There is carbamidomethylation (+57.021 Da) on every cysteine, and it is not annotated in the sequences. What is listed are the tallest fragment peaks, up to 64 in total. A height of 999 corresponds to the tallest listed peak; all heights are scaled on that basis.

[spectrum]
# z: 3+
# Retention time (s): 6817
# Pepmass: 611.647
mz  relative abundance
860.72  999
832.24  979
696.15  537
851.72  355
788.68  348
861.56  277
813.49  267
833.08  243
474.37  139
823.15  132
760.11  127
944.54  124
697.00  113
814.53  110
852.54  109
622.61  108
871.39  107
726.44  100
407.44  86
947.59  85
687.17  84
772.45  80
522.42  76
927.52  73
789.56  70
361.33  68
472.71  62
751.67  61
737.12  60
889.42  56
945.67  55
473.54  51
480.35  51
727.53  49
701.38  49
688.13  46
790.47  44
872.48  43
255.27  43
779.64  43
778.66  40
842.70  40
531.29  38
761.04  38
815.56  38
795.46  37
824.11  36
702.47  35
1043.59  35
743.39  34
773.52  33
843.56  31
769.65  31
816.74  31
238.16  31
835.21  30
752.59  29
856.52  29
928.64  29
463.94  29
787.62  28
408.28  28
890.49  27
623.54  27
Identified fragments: y3 = 361.33, y7^2 = 407.44, y4-H2O = 480.35, y9^2 = 522.42, y11^2 = 622.61, y12-H2O^2 = 687.17, y12^2 = 696.15, y6 = 726.44, y6 13C = 727.53, b14^2 = 737.12, y13^2 = 760.11, b15^2 = 787.62, y14^2 = 788.68, y7-H2O = 795.46, y7 = 813.49, y7 13C = 814.53, y15-H2O^2 = 823.15, y15^2 = 832.24, y16-H2O^2 = 851.72, y16^2 = 860.72, b9-H2O = 871.39, b9 = 889.42, b9 13C = 890.49, y8 = 944.54, y8 13C = 945.67, y9 = 1043.59
Leading candidate: LGSGQFAEVMSEVHTIK, 0.99
Modified residues: none | Elemental formula: C80H129N21O26S | Calculated monoisotopic mass: 1831.9138 Da | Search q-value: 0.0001 | Taxon: Bdellovibrio bacteriovorus | Stretches of unproven order: A7-E8, E12-H14, I16-K17

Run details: Experimental condition: organism: Bdellovibrio bacteriovorus; material: cells; extract: sucrose gradient top fraction (soluble cytosolic proteins); method: LTQ Orbitrap Velos, CID, 120 min stepped gradient. Cleavage enzyme: trypsin. The data were collected using CID fragmentation. MS2 resolution: low (0.5 m/z tolerance).